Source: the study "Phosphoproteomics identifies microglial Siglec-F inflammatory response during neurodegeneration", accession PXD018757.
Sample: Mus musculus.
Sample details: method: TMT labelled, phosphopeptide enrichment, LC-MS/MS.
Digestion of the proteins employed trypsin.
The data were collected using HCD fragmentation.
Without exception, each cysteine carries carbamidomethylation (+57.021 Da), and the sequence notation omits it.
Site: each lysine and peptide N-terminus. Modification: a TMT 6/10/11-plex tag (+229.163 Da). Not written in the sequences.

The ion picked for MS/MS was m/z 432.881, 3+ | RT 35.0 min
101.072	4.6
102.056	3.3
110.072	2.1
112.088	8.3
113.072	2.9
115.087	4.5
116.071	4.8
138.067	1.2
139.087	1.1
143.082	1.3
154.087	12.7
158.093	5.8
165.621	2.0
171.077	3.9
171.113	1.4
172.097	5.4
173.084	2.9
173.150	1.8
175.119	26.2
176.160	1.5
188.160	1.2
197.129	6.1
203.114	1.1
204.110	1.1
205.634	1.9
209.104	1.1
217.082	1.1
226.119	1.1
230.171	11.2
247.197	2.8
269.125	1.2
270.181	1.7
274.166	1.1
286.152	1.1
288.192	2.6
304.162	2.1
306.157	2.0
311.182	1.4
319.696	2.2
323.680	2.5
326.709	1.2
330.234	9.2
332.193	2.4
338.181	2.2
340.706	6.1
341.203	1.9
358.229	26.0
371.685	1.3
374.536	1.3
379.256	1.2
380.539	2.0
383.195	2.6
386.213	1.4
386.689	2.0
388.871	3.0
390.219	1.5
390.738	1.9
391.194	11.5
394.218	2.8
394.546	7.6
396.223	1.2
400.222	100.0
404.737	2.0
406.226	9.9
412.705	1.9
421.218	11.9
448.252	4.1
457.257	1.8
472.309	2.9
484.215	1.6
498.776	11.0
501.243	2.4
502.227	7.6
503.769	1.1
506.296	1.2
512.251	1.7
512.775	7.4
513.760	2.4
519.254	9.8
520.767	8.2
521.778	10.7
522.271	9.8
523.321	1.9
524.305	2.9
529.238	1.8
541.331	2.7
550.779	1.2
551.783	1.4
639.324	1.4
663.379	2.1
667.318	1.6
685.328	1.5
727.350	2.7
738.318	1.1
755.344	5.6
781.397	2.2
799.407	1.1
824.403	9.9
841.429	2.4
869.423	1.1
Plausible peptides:
1. QPS(ph)RQSER (0.99)
Modified residues: phosphorylation on S3
Theoretical neutral mass: 1295.6186 Da
Cleavages seen: 6 of 7
Source protein: Ras/Rap GTPase-activating protein SynGAP (Syngap1, F6SEU4)
Residues: 733-740
Precursor neutral mass: 1295.621 Da
Residues the ladder does not order: P2-S3
Peak labels: precursor-98^3 at 400.222 | y_1 at 175.119 | b_1 at 358.229 | y_7-98^2 at 421.218 | y_3 at 391.194 | intact tag at 230.171 | y_4 at 519.254 | a_1 at 330.234 | imm(R-17) at 112.088 | y_4-17 at 502.227 | b_7-98^2 at 512.775 | b_4-98^2 at 340.706 | y_1-17 at 158.093 | imm(Q) at 101.072 | b_6-98^2 at 448.252 | imm(E) at 102.056 | b_3-98 at 524.305 | y_7-98 at 841.429 | y_4-18 at 501.243 | y_5^2 at 338.181 | y_2 at 304.162 | b_5-98^2 at 404.737 | y_2-18 at 286.152 | internal-SE at 217.082